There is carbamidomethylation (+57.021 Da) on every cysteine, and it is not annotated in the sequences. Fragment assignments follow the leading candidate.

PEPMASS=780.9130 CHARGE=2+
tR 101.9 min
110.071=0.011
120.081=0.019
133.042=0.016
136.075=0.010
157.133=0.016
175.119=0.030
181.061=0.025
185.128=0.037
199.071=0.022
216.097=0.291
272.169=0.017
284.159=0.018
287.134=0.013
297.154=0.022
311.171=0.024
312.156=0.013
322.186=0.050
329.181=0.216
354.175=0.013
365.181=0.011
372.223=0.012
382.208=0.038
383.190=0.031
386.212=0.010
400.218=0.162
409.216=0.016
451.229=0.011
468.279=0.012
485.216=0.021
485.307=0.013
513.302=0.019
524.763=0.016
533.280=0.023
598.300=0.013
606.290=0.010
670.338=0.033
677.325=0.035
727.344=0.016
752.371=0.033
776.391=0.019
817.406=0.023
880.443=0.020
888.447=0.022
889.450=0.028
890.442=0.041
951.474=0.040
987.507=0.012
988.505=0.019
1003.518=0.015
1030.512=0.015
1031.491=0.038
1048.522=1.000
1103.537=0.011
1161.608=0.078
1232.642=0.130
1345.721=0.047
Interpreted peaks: imm. F at 120.081, int. IA-CO at 157.133, y1 at 175.119, int. IA at 185.128, b2-NH3 at 199.071, b2 at 216.097, int. PAQ at 297.154, b3-H2O at 311.171, b3-NH3 at 312.156, y2 at 322.186, b3 at 329.181, int. PAQG at 354.175, a4 at 372.223, b4-H2O at 382.208, b4-NH3 at 383.190, b4 at 400.218, y3 at 451.229, int. PAQGM at 485.216, a5 at 485.307, b5 at 513.302, y9^2+ at 524.763, int. PAQGMI at 598.300, y6 at 752.371, y8 at 951.474, y9-H2O at 1030.512, y9-NH3 at 1031.491, y9 at 1048.522, y10 at 1161.608, y11 at 1232.642, y12 at 1345.721
Top hit: SQIAIPAQGMIEFR
ID confidence: 99%
Competing matches: n/a
Mods: none
Formula: C69H113N19O20S
Error: -1.0 ppm
Bond coverage: 9 of 13
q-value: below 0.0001
Neutral mass: 1559.811 Da
Another precursor seems to contribute: KGSEGFAVNLCCGEDDDCDVAFHFNPR [z=4] - y2 at 272.169, y3 at 386.212, y4 at 533.280, b6 at 606.290, y5 at 670.338, b7 at 677.325, b8 at 776.391, y6 at 817.406, y7 at 888.447, y8 at 987.507, b10 at 1003.518

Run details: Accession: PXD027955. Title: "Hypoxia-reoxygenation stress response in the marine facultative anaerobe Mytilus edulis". The material is from Mytilus edulis. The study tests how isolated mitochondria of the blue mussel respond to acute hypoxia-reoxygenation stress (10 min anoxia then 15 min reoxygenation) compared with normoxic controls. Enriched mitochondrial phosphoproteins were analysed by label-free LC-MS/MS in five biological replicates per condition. The sample: material: digestive gland mitochondria; extract: phosphoprotein enrichment; treatment: normoxic control. Digestion: trypsin. Acquisition was done on Q Exactive.